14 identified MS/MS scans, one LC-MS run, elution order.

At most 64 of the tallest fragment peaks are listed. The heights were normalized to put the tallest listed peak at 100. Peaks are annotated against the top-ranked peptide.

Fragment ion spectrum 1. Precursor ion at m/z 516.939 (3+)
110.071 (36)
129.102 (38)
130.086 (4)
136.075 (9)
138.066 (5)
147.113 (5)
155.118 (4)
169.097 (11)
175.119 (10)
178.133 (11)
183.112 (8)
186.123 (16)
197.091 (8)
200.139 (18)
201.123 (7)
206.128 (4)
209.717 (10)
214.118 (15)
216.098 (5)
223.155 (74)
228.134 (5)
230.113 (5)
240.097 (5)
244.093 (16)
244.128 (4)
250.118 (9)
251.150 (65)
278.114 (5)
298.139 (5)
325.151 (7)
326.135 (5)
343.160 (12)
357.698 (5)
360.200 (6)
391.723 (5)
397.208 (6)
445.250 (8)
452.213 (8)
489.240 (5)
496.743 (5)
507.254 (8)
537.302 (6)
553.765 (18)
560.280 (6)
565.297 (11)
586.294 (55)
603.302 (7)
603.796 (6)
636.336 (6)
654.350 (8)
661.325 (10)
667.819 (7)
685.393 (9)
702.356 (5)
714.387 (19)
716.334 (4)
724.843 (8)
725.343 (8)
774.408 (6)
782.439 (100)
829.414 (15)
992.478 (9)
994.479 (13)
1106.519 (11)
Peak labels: 147.113 -> y(1); 725.343 -> y(6); 994.479 -> y(9); 228.134 -> b(2); 129.102 -> y(1)-H2O; 130.086 -> y(1)-NH3; 489.240 -> y(9)-NH3^2; 200.139 -> a(2); 136.075 -> imm(Y)
Plausible peptides:
  NLAAGKPATEGTQYK: 90%
Modified residues: none
Chemical formula: C67H109N19O23
Theoretical neutral mass: 1547.7944 Da
Residues the ladder does not order: N1-L2, A3-K6, P7-T9, E10-Y14

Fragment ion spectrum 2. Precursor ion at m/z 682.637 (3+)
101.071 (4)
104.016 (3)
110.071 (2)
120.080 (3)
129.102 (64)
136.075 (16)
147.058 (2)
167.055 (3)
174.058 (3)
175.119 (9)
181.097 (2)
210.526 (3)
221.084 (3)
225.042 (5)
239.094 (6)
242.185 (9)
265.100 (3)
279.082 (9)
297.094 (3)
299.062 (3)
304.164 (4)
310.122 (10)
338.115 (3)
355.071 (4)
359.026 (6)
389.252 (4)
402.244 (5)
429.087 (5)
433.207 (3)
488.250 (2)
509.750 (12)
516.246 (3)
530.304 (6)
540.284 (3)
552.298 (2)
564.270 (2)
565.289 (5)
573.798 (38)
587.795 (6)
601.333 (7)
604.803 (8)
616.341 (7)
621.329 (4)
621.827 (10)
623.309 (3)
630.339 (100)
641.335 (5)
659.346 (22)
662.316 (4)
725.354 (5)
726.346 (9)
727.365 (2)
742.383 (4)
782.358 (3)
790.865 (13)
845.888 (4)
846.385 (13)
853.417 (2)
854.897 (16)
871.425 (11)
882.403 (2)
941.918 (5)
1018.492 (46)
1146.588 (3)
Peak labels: 175.119 -> y(1); 623.309 -> y(5); 540.284 -> y(9)^2; 604.803 -> y(10)^2; 662.316 -> y(11)^2; 726.346 -> y(12)^2; 790.865 -> y(13)^2; 854.897 -> y(14)^2; 941.918 -> y(15)^2; 338.115 -> b(2); 782.358 -> y(13)-NH3^2; 845.888 -> y(14)-H2O^2; 846.385 -> y(14)-NH3^2; 310.122 -> a(2); 101.071 -> imm(Q); 136.075 -> imm(Y)
Plausible peptides:
  YC[+71.0371]QEQDEATQRPYTSR: 90%

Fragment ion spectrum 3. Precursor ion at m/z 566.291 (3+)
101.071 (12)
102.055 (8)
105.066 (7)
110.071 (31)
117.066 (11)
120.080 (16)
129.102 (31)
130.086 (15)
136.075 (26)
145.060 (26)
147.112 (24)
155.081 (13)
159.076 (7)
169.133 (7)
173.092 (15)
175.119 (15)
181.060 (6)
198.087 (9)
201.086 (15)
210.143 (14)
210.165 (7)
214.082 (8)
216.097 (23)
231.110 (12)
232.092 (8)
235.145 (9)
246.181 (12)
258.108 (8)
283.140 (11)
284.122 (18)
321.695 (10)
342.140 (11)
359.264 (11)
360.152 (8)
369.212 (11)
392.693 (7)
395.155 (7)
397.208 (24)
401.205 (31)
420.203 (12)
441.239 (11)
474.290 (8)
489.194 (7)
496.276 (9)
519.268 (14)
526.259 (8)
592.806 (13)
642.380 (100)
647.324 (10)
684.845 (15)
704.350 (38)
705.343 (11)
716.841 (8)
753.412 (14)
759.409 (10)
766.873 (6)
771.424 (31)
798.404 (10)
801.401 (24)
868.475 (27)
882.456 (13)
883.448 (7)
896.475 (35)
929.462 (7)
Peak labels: 175.119 -> y(1); 420.203 -> y(3); 519.268 -> y(4); 647.324 -> y(5); 704.350 -> y(6); 801.401 -> y(7); 401.205 -> y(7)^2; 798.404 -> y(14)^2; 159.076 -> b(2); 759.409 -> b(7); 896.475 -> b(8); 392.693 -> y(7)-NH3^2; 868.475 -> a(8); 283.140 -> int(PGQ); 101.071 -> imm(Q); 110.071 -> imm(H); 120.080 -> imm(F)
Plausible peptides:
  TGFIRPSHPGQVMNR: 90%
Modified residues: none
Chemical formula: C73H117N25O20S
Theoretical neutral mass: 1695.8627 Da
Residues the ladder does not order: F3-S7, M13-N14
Likely also present: SGSQEPADIVK [z=2] - 145.060 -> b(2); 147.112 -> y(1); 232.092 -> b(3); 246.181 -> y(2); 359.264 -> y(3); 360.152 -> b(4); 474.290 -> y(4); 489.194 -> b(5); 642.380 -> y(6); 771.424 -> y(7)

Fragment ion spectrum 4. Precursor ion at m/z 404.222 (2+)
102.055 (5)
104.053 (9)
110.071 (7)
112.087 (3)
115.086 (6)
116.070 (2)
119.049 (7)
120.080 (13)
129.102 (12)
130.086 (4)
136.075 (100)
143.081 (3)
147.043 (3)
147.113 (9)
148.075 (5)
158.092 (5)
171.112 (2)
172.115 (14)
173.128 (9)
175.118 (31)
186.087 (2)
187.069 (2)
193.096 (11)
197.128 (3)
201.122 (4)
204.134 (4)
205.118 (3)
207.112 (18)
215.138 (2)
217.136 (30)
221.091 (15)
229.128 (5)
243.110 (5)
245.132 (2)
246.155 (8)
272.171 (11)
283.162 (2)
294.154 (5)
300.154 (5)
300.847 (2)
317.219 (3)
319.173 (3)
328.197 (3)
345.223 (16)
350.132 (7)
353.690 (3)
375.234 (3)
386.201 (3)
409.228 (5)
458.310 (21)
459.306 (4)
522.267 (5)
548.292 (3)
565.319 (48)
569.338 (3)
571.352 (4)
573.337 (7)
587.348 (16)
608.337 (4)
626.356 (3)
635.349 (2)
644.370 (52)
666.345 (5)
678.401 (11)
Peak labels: 175.118 -> y(1); 246.155 -> y(2); 345.223 -> y(3); 458.310 -> y(4); 587.348 -> y(5); 644.370 -> y(6); 221.091 -> b(2); 350.132 -> b(3); 158.092 -> y(1)-NH3; 229.128 -> y(2)-NH3; 328.197 -> y(3)-NH3; 569.338 -> y(5)-H2O; 626.356 -> y(6)-H2O; 193.096 -> a(2); 171.112 -> int(VA); 187.069 -> int(GE); 300.154 -> int(GEI); 102.055 -> imm(E); 112.087 -> imm(R-NH3); 136.075 -> imm(Y)
Plausible peptides:
  YGEIVAR: 99%
Modified residues: none
Chemical formula: C36H58N10O11
Theoretical neutral mass: 806.4287 Da
Residues the ladder does not order: none

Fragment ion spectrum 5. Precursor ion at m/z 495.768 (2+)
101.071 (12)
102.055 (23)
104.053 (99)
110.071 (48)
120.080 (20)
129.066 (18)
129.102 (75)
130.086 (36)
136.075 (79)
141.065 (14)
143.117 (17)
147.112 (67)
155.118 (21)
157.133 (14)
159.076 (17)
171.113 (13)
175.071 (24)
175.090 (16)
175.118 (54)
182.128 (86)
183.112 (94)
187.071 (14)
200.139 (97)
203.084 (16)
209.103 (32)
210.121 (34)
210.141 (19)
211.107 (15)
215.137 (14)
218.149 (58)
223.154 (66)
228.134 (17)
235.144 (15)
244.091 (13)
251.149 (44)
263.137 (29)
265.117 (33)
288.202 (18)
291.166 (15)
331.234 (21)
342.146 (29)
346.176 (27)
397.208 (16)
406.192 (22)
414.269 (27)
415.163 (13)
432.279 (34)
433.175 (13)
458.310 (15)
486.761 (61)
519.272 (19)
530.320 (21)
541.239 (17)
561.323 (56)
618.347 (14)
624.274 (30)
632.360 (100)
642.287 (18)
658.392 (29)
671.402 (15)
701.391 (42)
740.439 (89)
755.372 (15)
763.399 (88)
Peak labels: 147.112 -> y(1); 218.149 -> y(2); 331.234 -> y(3); 432.279 -> y(4); 561.323 -> y(5); 632.360 -> y(6); 763.399 -> y(7); 228.134 -> b(2); 129.102 -> y(1)-H2O; 130.086 -> y(1)-NH3; 414.269 -> y(4)-H2O; 210.121 -> b(2)-H2O; 211.107 -> b(2)-NH3; 342.146 -> b(3)-NH3; 541.239 -> b(5)-H2O; 642.287 -> b(6)-H2O; 755.372 -> b(7)-H2O; 101.071 -> a(1); 200.139 -> a(2); 486.761 -> p-H2O^2; 175.090 -> int(MA-CO); 203.084 -> int(MA); 215.137 -> int(TL); 433.175 -> int(MAET); 102.055 -> imm(E); 104.053 -> imm(M)
Plausible peptides:
  QVMAETLAK: 99%
Modified residues: none
Chemical formula: C42H75N11O14S
Theoretical neutral mass: 989.5216 Da
Residues the ladder does not order: Q1-V2

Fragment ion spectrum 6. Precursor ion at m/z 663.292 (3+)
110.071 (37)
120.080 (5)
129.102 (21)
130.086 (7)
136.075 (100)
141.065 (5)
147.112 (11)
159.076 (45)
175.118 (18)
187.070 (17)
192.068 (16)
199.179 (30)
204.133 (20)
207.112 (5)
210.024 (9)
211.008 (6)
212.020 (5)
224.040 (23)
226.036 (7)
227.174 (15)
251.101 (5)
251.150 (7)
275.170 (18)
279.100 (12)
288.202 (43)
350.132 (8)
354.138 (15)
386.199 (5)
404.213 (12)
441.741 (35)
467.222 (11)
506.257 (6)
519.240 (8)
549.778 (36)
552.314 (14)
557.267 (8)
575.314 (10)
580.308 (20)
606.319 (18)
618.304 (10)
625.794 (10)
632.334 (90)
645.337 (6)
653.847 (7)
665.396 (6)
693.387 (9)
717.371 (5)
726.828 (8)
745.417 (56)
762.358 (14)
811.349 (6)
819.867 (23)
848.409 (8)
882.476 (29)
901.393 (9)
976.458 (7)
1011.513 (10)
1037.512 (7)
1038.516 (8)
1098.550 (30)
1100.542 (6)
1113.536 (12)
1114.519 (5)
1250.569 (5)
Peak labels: 147.112 -> y(1); 204.133 -> y(2); 275.170 -> y(3); 404.213 -> y(4); 519.240 -> y(5); 618.304 -> y(6); 717.371 -> y(7); 848.409 -> y(8); 976.458 -> y(9); 1113.536 -> y(10); 557.267 -> y(10)^2; 1250.569 -> y(11); 625.794 -> y(11)^2; 726.828 -> y(13)^2; 762.358 -> y(14)^2; 819.867 -> y(15)^2; 901.393 -> y(16)^2; 187.070 -> b(2); 350.132 -> b(3); 129.102 -> y(1)-H2O; 130.086 -> y(1)-NH3; 386.199 -> y(4)-H2O; 811.349 -> y(15)-NH3^2; 159.076 -> a(2); 110.071 -> imm(H); 136.075 -> imm(Y)
Plausible peptides:
  DAYDAMAHHQMVVDEAGK: 99%
Modified residues: none
Chemical formula: C83H126N24O29S2
Theoretical neutral mass: 1986.8564 Da
Residues the ladder does not order: D1-A2, M6-A7
Likely also present: LLSEHLGSAEIR [z=2] - 175.118 -> y(1); 227.174 -> b(2); 288.202 -> y(2); 575.314 -> y(5); 580.308 -> b(5); 632.334 -> y(6); 693.387 -> b(6); 745.417 -> y(7); 882.476 -> y(8); 1011.513 -> y(9); 1098.550 -> y(10)

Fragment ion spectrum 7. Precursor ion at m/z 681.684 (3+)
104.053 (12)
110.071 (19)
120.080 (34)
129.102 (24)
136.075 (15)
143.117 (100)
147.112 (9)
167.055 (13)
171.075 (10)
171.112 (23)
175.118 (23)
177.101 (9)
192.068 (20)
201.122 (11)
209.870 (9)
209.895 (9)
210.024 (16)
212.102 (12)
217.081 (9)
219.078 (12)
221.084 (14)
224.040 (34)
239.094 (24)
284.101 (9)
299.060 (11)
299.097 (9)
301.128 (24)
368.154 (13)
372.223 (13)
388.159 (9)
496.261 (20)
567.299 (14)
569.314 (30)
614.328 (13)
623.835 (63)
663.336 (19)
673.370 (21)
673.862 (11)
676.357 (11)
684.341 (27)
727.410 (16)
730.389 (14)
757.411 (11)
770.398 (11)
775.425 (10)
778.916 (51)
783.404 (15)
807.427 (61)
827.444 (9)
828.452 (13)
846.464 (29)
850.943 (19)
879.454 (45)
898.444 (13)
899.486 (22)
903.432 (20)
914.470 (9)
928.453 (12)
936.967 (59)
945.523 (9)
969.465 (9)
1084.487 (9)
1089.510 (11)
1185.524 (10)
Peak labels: 175.118 -> y(1); 673.370 -> y(6); 623.835 -> y(12)^2; 730.389 -> y(14)^2; 778.916 -> y(15)^2; 807.427 -> y(16)^2; 850.943 -> y(17)^2; 879.454 -> y(18)^2; 936.967 -> y(19)^2; 171.112 -> b(2); 569.314 -> y(5)-NH3; 770.398 -> y(15)-NH3^2; 928.453 -> y(19)-NH3^2; 143.117 -> a(2); 201.122 -> int(LS); 212.102 -> int(PN); 120.080 -> imm(F)
Plausible peptides:
  GIDGSGPNVGANAFLSGTRPR: 90%
Modified residues: none
Chemical formula: C86H139N29O29
Theoretical neutral mass: 2042.0293 Da
Residues the ladder does not order: G1-I2, N8-V9, G10-L15, S16-P20

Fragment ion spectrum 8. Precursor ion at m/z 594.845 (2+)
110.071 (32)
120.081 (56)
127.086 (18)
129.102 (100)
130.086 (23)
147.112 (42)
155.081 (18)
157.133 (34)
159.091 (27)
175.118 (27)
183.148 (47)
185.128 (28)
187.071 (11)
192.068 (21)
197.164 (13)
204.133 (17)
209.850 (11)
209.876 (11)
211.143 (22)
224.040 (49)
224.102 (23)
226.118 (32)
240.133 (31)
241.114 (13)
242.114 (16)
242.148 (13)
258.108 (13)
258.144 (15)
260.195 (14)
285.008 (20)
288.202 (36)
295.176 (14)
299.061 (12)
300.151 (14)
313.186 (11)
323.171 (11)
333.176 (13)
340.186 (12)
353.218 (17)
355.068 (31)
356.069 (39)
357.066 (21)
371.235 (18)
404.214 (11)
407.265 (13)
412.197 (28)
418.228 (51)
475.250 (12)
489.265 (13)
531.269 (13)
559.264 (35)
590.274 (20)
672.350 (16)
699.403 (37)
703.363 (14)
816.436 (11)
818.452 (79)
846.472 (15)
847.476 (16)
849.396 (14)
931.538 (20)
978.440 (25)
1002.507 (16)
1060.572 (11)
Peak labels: 147.112 -> y(1); 260.195 -> y(2); 407.265 -> y(3); 818.452 -> y(6); 931.538 -> y(7); 1060.572 -> y(8); 258.144 -> b(2); 129.102 -> y(1)-H2O; 130.086 -> y(1)-NH3; 240.133 -> b(2)-H2O; 241.114 -> b(2)-NH3; 353.218 -> b(3)-H2O; 340.186 -> int(EIP); 412.197 -> int(PQW); 559.264 -> int(PQWF); 672.350 -> int(PQWFI); 120.081 -> imm(F); 159.091 -> imm(W)
Plausible peptides:
  KEIPQWFIK: 99%
Modified residues: none
Chemical formula: C59H89N13O13
Theoretical neutral mass: 1187.6703 Da
Residues the ladder does not order: P4-W6
Likely also present: LAGELLDAAEGK [z=2] - 185.128 -> b(2); 204.133 -> y(2); 242.148 -> b(3); 333.176 -> y(3); 404.214 -> y(4); 475.250 -> y(5); 590.274 -> y(6); 703.363 -> y(7); 1002.507 -> y(10)

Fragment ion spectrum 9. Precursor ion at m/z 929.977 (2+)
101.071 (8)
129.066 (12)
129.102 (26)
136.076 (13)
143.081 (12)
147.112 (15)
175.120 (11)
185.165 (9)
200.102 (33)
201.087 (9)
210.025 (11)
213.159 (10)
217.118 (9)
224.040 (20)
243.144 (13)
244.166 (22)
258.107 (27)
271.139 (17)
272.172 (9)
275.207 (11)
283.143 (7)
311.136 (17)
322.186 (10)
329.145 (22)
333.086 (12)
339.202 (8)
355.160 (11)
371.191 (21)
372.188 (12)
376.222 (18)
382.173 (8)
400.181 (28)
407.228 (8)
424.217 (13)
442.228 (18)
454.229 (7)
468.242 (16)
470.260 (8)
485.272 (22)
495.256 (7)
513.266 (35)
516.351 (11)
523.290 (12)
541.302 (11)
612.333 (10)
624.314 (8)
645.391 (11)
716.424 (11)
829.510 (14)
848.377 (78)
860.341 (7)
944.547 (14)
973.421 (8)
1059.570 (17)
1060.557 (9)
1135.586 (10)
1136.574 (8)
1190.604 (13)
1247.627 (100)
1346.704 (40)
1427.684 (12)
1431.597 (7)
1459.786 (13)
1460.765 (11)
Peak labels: 147.112 -> y(1); 275.207 -> y(2); 516.351 -> y(4); 645.391 -> y(5); 716.424 -> y(6); 829.510 -> y(7); 944.547 -> y(8); 1059.570 -> y(9); 1190.604 -> y(10); 1247.627 -> y(11); 624.314 -> y(11)^2; 1346.704 -> y(12); 1459.786 -> y(13); 143.081 -> b(2); 200.102 -> b(3); 271.139 -> b(4); 400.181 -> b(5); 513.266 -> b(6); 612.333 -> b(7); 129.102 -> y(1)-H2O; 382.173 -> b(5)-H2O; 495.256 -> b(6)-H2O; 243.144 -> a(4); 372.188 -> a(5); 485.272 -> a(6); 129.066 -> int(AG); 185.165 -> int(LV-CO); 201.087 -> int(AE); 213.159 -> int(LV); 258.107 -> int(EQ); 311.136 -> int(AEQ-H2O); 329.145 -> int(AEQ); 371.191 -> int(EQI); 442.228 -> int(LAEQ); 101.071 -> imm(Q)
Plausible peptides:
  AAGAELVGMDDLAEQIKK: 90%
Modified residues: none
Chemical formula: C79H135N21O28S
Theoretical neutral mass: 1857.9506 Da
Residues the ladder does not order: Q15-I16

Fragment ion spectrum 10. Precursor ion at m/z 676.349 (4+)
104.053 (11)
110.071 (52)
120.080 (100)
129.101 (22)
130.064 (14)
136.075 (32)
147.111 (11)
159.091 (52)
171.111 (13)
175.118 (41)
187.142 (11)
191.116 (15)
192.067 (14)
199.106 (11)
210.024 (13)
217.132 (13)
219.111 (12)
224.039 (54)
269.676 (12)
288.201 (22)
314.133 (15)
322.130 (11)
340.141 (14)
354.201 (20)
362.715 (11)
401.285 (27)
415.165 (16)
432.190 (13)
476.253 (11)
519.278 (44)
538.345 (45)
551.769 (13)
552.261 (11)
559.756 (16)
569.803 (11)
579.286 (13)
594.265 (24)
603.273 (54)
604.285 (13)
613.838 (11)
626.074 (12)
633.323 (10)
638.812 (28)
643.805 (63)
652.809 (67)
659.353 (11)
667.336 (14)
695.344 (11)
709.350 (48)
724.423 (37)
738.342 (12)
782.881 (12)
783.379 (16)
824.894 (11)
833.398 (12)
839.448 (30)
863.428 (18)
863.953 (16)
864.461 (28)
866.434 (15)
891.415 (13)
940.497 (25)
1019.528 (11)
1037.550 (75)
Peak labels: 175.118 -> y(1); 288.201 -> y(2); 401.285 -> y(3); 538.345 -> y(4); 269.676 -> y(4)^2; 724.423 -> y(5); 362.715 -> y(5)^2; 839.448 -> y(6); 940.497 -> y(7); 1037.550 -> y(8); 519.278 -> y(8)^2; 569.803 -> y(9)^2; 340.141 -> b(3); 559.756 -> b(9)^2; 603.273 -> b(10)^2; 652.809 -> b(11)^2; 709.350 -> b(12)^2; 782.881 -> b(13)^2; 833.398 -> b(14)^2; 354.201 -> y(5)-NH3^2; 1019.528 -> y(8)-H2O; 322.130 -> b(3)-H2O; 594.265 -> b(10)-H2O^2; 643.805 -> b(11)-H2O^2; 824.894 -> b(14)-NH3^2; 171.111 -> int(TP-CO); 199.106 -> int(TP); 314.133 -> int(PTD); 104.053 -> imm(M); 110.071 -> imm(H); 120.080 -> imm(F); 159.091 -> imm(W); 783.379 -> b(13)^2 M+1
Plausible peptides:
  MAHQHDRLESVIFTPTDWHLLR: 99%
Modified residues: none
Chemical formula: C121H184N36O33S
Theoretical neutral mass: 2701.3547 Da
Residues the ladder does not order: M1-H3, Q4-E9

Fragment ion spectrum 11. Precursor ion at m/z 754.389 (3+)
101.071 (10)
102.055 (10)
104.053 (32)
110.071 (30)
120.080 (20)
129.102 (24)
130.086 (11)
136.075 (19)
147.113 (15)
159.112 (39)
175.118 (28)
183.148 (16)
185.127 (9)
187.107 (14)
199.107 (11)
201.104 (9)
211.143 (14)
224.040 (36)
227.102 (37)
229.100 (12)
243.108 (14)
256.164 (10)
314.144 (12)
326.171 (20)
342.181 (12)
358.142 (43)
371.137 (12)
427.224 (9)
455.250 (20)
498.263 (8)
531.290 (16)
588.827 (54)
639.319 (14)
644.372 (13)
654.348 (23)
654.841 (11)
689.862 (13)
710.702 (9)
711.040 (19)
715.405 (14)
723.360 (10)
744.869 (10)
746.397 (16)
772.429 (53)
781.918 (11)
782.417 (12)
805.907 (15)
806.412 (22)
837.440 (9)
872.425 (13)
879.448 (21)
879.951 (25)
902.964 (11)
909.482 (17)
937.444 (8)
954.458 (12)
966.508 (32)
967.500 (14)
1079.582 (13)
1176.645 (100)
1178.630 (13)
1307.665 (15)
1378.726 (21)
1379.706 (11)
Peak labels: 175.118 -> y(1); 531.290 -> y(5); 644.372 -> y(6); 715.405 -> y(7); 772.429 -> y(8); 909.482 -> y(9); 455.250 -> y(9)^2; 966.508 -> y(10); 1079.582 -> y(11); 1176.645 -> y(12); 588.827 -> y(12)^2; 1307.665 -> y(13); 654.348 -> y(13)^2; 1378.726 -> y(14); 689.862 -> y(14)^2; 746.397 -> y(15)^2; 781.918 -> y(16)^2; 902.964 -> y(18)^2; 710.702 -> y(21)^3; 229.100 -> b(2); 358.142 -> b(3); 954.458 -> b(9); 837.440 -> y(17)-NH3^2; 937.444 -> b(9)-NH3; 201.104 -> a(2); 183.148 -> int(PL-CO); 185.127 -> int(AL); 199.107 -> int(PE-CO); 211.143 -> int(PL); 227.102 -> int(PE); 243.108 -> int(NQ); 256.164 -> int(ALA); 314.144 -> int(NQA); 326.171 -> int(PEV); 342.181 -> int(MPL); 101.071 -> imm(Q); 102.055 -> imm(E); 104.053 -> imm(M); 110.071 -> imm(H); 711.040 -> y(21)^3 M+1; 782.417 -> y(16)^2 M+1
Plausible peptides:
  MPEVNQALAMPLGHGALGLGER: 99%
Modified residues: none
Chemical formula: C97H161N29O29S2
Theoretical neutral mass: 2260.1456 Da
Residues the ladder does not order: N5-Q6, G18-E21

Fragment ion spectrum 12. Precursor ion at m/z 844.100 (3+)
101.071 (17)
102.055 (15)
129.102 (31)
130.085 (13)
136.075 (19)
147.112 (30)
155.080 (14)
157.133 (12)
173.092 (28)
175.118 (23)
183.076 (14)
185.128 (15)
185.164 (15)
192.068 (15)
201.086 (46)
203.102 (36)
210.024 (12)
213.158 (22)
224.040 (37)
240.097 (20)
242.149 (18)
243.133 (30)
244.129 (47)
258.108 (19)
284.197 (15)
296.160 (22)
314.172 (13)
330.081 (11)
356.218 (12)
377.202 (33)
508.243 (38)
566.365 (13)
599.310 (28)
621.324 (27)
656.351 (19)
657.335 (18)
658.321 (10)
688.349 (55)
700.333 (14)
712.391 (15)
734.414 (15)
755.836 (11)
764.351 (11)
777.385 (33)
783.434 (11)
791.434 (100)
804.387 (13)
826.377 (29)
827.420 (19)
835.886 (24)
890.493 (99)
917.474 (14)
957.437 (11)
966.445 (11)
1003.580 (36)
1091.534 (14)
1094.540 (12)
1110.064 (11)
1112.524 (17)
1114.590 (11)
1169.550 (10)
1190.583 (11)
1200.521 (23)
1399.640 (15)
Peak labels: 147.112 -> y(1); 377.202 -> y(3); 508.243 -> y(4); 621.324 -> y(5); 734.414 -> y(6); 791.434 -> y(7); 890.493 -> y(8); 1003.580 -> y(9); 201.086 -> b(2); 314.172 -> b(3); 1112.524 -> b(9); 1169.550 -> b(10); 1399.640 -> b(12); 700.333 -> b(12)^2; 764.351 -> b(13)^2; 129.102 -> y(1)-H2O; 130.085 -> y(1)-NH3; 183.076 -> b(2)-H2O; 296.160 -> b(3)-H2O; 966.445 -> b(8)-H2O; 755.836 -> b(13)-NH3^2; 102.055 -> a(1); 173.092 -> a(2); 157.133 -> int(AL-CO); 185.128 -> int(AL); 185.164 -> int(LV-CO); 213.158 -> int(LV); 240.097 -> int(EQ-H2O); 242.149 -> int(QL); 243.133 -> int(LE); 258.108 -> int(EQ); 284.197 -> int(GLI); 101.071 -> imm(Q)
Plausible peptides:
  EALEQQREQGTEQLVGLIMTEK: 99%
Modified residues: none
Chemical formula: C106H180N30O39S
Theoretical neutral mass: 2529.2745 Da
Residues the ladder does not order: E1-A2, E4-Q9, T11-E12, T20-E21

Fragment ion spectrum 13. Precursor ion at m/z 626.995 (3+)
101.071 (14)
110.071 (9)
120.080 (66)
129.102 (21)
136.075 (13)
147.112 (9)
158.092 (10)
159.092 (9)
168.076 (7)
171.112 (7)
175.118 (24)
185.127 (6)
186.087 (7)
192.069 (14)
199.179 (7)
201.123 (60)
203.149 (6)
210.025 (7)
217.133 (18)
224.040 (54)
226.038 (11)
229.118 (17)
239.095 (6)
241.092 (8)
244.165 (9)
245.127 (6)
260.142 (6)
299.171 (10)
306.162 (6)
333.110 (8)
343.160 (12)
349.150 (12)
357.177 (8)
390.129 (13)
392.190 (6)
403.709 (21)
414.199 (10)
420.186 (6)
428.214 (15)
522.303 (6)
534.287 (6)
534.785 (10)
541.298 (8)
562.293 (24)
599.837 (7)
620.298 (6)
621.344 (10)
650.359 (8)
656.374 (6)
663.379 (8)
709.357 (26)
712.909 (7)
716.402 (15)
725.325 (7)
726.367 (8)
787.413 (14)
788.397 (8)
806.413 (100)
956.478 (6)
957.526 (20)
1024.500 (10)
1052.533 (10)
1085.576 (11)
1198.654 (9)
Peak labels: 175.118 -> y(1); 562.293 -> y(5); 709.357 -> y(6); 806.413 -> y(7); 403.709 -> y(7)^2; 1052.533 -> y(9); 229.118 -> b(2); 357.177 -> b(3); 428.214 -> b(4); 541.298 -> b(5); 726.367 -> b(7); 158.092 -> y(1)-NH3; 788.397 -> y(7)-H2O; 956.478 -> b(9)-H2O; 201.123 -> a(2); 185.127 -> int(AL); 217.133 -> int(PF-CO); 245.127 -> int(PF); 299.171 -> int(ALN); 101.071 -> imm(Q); 120.080 -> imm(F)
Plausible peptides:
  DLQALNATFVPFSAQTR: 99%
Modified residues: none
Chemical formula: C84H131N23O26
Theoretical neutral mass: 1877.9636 Da
Residues the ladder does not order: D1-L2, N6-A7, F9-V10, S13-T16
Likely also present: QGPTALLIQGLHQSLFR [z=3] - 186.087 -> b(2); 522.303 -> y(4); 650.359 -> y(5); 787.413 -> y(6); 957.526 -> y(8); 1085.576 -> y(9)

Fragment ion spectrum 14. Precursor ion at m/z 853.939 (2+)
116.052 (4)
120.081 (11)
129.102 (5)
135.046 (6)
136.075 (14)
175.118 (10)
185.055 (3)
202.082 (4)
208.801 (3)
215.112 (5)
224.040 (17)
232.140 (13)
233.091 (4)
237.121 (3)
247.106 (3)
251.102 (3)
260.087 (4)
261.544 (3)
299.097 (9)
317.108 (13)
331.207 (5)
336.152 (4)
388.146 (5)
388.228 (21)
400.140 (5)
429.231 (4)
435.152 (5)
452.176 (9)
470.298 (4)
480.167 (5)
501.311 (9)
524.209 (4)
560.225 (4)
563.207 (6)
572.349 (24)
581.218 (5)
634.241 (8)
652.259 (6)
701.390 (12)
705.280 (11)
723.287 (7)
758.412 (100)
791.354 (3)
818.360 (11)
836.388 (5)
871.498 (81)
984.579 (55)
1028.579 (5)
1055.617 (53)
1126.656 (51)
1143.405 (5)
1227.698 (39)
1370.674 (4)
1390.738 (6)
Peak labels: 175.118 -> y(1); 232.140 -> y(2); 331.207 -> y(3); 388.228 -> y(4); 501.311 -> y(5); 572.349 -> y(6); 701.390 -> y(7); 758.412 -> y(8); 871.498 -> y(9); 984.579 -> y(10); 1055.617 -> y(11); 1126.656 -> y(12); 1227.698 -> y(13); 202.082 -> b(3); 317.108 -> b(4); 480.167 -> b(5); 581.218 -> b(6); 652.259 -> b(7); 723.287 -> b(8); 215.112 -> y(2)-NH3; 299.097 -> b(4)-H2O; 563.207 -> b(6)-H2O; 634.241 -> b(7)-H2O; 705.280 -> b(8)-H2O; 818.360 -> b(9)-H2O; 452.176 -> a(5); 260.087 -> int(GSD); 336.152 -> int(YTA); 136.075 -> imm(Y)
Plausible peptides:
  GGSDYTAALLGEALGVGR: 99%
Modified residues: none
Chemical formula: C73H119N21O26
Theoretical neutral mass: 1705.8635 Da
Residues the ladder does not order: G1-S3

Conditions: Digestion was done with trypsin. Mass spectrometer used: Q Exactive HF.